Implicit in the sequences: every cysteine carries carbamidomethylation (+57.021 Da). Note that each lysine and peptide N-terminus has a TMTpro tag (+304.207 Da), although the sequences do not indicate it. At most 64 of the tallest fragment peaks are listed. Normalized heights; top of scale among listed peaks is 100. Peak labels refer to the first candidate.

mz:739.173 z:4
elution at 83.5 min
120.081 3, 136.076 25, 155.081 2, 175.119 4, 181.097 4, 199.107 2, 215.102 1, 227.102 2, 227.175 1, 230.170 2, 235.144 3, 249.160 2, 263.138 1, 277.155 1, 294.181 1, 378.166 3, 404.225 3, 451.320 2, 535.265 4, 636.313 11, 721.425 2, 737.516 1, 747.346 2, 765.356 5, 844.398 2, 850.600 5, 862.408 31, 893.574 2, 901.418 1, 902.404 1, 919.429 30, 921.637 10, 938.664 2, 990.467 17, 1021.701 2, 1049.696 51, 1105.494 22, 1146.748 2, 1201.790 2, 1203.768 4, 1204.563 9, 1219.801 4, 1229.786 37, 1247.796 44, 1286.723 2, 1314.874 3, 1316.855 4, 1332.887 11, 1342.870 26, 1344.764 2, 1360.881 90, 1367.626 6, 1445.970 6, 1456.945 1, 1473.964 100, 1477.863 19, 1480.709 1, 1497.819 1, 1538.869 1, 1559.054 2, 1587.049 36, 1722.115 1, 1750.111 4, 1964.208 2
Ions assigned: y(1) 175.119 | y(3) 404.225 | y(4) 535.265 | y(5) 636.313 | y(6) 765.356 | y(7) 862.408 | y(8) 919.429 | y(9) 990.467 | y(10) 1105.494 | y(11) 1204.563 | y(12) 1367.626 | y(13) 1480.709 | b(1) 737.516 | b(2) 850.600 | b(3) 921.637 | b(4) 1049.696 | b(5) 1146.748 | b(6) 1247.796 | b(7) 1360.881 | b(8) 1473.964 | b(9) 1587.049 | b(10) 1750.111 | b(12) 1964.208 | y(6)-H2O 747.346 | y(7)-H2O 844.398 | y(8)-H2O 901.418 | y(8)-NH3 902.404 | b(6)-H2O 1229.786 | b(7)-H2O 1342.870 | b(8)-NH3 1456.945 | a(4) 1021.701 | a(6) 1219.801 | a(7) 1332.887 | a(8) 1445.970 | a(9) 1559.054 | a(10) 1722.115 | internal-GP 155.081 | internal-PT-H2O 181.097 | internal-PT 199.107 | internal-VD 215.102 | internal-PE 227.102 | internal-LL 227.175 | internal-YV-CO 235.144 | internal-LY-CO 249.160 | internal-YV 263.138 | internal-LY 277.155 | internal-YVD 378.166 | immonium Y 136.076
ID: KIAQPTLLLYVDAGPETMTQR, confident
Calculated mass: 2952.6604 Da | Intensity explained: 93% | Bond coverage: 19 of 20 | Neutral mass: 2952.663 Da | Order not fixed by the main ion series: T19-Q20

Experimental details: The sample was sourced from Rattus norvegicus. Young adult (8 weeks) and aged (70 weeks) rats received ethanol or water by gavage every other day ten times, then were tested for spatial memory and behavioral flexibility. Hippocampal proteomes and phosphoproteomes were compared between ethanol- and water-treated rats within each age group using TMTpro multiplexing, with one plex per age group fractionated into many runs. Conditions of this sample: material: hippocampus; time: young adult (8 weeks old at start); tmt mix: ethanol gavage and water gavage rats; fraction: 16. Enzymatic digestion was performed using trypsin. Data were collected on Q Exactive HF.